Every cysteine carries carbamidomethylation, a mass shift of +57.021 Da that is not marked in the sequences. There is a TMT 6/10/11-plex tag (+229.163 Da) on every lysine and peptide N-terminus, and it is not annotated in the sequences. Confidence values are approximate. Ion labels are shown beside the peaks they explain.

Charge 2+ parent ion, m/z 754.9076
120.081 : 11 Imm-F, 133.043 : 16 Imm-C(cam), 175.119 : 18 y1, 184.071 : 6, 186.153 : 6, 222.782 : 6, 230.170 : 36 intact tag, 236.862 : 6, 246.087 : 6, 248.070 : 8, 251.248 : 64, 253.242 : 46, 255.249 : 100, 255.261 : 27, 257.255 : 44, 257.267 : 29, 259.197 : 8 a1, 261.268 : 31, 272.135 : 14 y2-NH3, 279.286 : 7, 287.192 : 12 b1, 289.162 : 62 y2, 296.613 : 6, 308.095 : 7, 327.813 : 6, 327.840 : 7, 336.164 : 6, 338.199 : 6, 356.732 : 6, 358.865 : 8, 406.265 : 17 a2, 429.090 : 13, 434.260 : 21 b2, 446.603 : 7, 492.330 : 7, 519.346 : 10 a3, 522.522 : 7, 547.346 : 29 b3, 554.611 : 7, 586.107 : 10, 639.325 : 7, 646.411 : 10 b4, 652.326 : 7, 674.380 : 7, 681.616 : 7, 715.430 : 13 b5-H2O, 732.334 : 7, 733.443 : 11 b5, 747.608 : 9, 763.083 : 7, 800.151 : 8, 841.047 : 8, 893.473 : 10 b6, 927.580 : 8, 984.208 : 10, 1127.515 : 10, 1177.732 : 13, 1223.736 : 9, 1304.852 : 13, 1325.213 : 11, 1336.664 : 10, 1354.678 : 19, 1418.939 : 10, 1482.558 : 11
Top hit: GFLVSCLVDNR
Assignment confidence: firm
Mods: only the fixed ones
Mass error: -0.9 ppm
Cleavages seen: 8 of 10
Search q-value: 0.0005
Source protein: Golgi apparatus protein 1 (A0A3Q2GP22)
Position in protein: 168-178
Order taken from the database: L7-D9

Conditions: The sample was taken from Cyprinodon variegatus. Sample details: run type: fraction series; material: liver; sex: male; TMT mix: 5 ethinyl estradiol 100 ng/L pools and 5 solvent control (DMSO) pools; time: 7 days exposure. The proteins had been digested by trypsin. Spectrometer: LTQ Orbitrap Elite.